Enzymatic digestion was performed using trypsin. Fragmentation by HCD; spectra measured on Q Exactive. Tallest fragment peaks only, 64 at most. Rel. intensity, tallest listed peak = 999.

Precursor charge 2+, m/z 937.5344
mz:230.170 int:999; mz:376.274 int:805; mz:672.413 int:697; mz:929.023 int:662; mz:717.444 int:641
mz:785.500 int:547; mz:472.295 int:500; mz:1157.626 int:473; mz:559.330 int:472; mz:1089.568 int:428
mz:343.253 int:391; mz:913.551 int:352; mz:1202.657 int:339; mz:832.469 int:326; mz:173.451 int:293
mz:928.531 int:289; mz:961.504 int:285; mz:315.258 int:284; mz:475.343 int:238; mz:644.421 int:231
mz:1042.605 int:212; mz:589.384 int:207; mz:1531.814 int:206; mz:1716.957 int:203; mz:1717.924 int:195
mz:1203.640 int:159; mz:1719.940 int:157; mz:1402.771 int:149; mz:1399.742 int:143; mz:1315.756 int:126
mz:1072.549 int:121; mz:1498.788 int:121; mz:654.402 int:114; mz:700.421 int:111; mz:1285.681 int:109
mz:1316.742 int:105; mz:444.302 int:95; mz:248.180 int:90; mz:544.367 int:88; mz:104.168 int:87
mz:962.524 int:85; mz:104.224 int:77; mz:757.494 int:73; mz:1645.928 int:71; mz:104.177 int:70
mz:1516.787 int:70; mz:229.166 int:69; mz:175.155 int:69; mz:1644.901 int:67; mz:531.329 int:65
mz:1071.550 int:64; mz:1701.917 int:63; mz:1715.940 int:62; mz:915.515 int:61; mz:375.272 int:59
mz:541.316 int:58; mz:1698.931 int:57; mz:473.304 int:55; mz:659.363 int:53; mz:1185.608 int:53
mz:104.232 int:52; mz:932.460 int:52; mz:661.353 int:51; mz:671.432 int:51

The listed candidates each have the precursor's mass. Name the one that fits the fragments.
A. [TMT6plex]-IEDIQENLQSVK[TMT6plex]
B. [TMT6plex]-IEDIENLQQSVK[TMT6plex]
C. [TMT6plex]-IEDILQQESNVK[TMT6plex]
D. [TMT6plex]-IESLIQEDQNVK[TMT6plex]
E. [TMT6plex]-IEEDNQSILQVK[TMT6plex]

D fits best. The number of matched b and y ions is 10 for A, 9 for B, 11 for C, 22 for D and 8 for E.

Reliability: very strong, 99%
Assignments: 230.170: cleaved tag | 315.258: a1 | 343.253: b1 | 376.274: y1 | 444.302: a2 | 472.295: b2 | 475.343: y2 | 531.329: a3 | 541.316: b3-H2O | 559.330: b3 | 589.384: y3 | 644.421: a4 | 654.402: b4-H2O | 672.413: b4 | 700.421: y4-NH3 | 717.444: y4 | 785.500: b5 | 832.469: y5 | 913.551: b6 | 928.531: precursor-H2O++ | 929.023: precursor-NH3++ | 961.504: y6 | 1042.605: b7 | 1071.550: y7-H2O | 1072.549: y7-NH3 | 1089.568: y7 | 1157.626: b8 | 1202.657: y8 | 1285.681: b9 | 1315.756: y9 | 1399.742: b10 | 1402.771: y10 | 1498.788: b11 | 1531.814: y11